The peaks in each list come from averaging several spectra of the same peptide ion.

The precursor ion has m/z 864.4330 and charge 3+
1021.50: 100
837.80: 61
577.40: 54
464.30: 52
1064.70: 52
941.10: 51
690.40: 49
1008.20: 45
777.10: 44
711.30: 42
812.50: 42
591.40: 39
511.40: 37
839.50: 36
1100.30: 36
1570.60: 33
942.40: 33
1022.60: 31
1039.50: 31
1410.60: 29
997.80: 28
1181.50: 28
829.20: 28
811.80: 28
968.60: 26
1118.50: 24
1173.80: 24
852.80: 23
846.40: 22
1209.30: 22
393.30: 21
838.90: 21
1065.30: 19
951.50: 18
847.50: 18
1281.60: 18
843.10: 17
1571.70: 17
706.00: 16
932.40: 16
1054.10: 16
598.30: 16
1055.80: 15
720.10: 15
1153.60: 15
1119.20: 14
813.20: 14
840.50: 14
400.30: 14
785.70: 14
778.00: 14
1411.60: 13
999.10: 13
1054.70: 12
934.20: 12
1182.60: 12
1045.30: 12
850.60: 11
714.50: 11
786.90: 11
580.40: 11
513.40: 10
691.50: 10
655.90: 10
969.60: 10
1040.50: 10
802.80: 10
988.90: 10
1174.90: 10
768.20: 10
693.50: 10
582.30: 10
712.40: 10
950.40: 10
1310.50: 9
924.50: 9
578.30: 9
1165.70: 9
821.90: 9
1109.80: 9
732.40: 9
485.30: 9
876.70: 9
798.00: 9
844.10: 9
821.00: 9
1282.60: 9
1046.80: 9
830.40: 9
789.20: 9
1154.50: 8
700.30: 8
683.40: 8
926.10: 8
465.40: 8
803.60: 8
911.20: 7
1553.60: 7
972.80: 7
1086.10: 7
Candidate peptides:
  ELIELLQEANQEC(+57.02)PSFLIAM(+15.99)AR (confidence 99%)
Mods: carbamidomethylation on C13 and oxidation on M20; Molecular formula: C112H183N29O37S2; Calculated mass: 2590.2771 Da; Protein's organism: Schizosaccharomyces pombe; Residues the ladder does not order: E1-I3, S15-F16
Matched peaks: 1021.50 y9+, 577.40 y5+, 464.30 y4+, 1064.70 b18++, 941.10 y16++, 690.40 y6+, 1008.20 b17++, 777.10 y13++, 711.30 b6+, 812.50 y14++, 591.40 y10++, 511.40 y9++, 839.50 b7+, 1100.30 b19++, 1570.60 b13+, 942.40 b16-H2O++, 1022.60 y9+ isotope, 1039.50 b9+, 1410.60 b12+, 997.80 y17++, 1181.50 y10+, 968.60 b8+, 1118.50 y19++, 1173.80 b20++, 1209.30 b21++, 393.30 y3+, 951.50 b16++ or b8-NH3+, 1281.60 b11+, 1571.70 b13+ isotope, 706.00 b12++, 1054.10 y18++, 598.30 b5+, 720.10 y12++, 1153.60 b10+, 840.50 b7+ isotope, 1411.60 b12+ isotope, 1182.60 y10+ isotope, 580.40 b5-H2O+, 691.50 y6+ isotope, 655.90 y11++, 969.60 b8+ isotope, 1040.50 b9+ isotope, 712.40 b6+ isotope, 950.40 b8-H2O+, 1310.50 y11+, 924.50 y8+, 578.30 y5+ isotope, 485.30 b4+, 1282.60 b11+ isotope, 1154.50 b10+ isotope, 465.40 y4+ isotope, 1553.60 b13-NH3+

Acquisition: The sample analysed here came from Schizosaccharomyces pombe. Precursor fragmentation: CID. Fragment tolerance: 0.5 m/z.